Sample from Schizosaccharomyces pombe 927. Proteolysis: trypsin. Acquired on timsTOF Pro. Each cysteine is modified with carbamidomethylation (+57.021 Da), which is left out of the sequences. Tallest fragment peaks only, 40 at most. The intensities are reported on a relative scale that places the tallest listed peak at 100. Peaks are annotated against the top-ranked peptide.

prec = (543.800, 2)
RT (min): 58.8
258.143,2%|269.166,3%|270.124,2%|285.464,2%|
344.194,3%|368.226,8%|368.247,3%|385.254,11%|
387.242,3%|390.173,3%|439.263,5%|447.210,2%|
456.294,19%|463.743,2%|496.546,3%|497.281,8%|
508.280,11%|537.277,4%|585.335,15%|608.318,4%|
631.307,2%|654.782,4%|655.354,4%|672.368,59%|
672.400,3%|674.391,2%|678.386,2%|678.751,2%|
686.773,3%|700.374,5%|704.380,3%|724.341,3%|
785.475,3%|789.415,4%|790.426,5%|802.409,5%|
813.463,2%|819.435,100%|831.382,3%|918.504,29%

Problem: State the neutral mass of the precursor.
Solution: First m/z − 1.00728, then × 2: 1085.585 Da.

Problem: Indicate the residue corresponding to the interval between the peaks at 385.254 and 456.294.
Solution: The two peaks differ by 71.040; this matches alanine (A), residue mass 71.037.

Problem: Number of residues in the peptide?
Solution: Its length is 10 residues.

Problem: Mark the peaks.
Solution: [(385.254, "y3"), (456.294, "y4"), (585.335, "y5"), (672.368, "y6"), (819.435, "y7"), (918.504, "y8"), (508.280, "y9++"), (631.307, "b6"), (368.226, "y3-NH3"), (439.263, "y4-NH3"), (802.409, "y7-NH3"), (344.194, "internal PVF")]

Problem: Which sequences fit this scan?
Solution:
1. APVFSEAPIR, probability 0.99

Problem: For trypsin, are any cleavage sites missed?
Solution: No missed cleavages.

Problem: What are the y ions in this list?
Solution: y3, y4, y5, y6, y7, y8 and y9.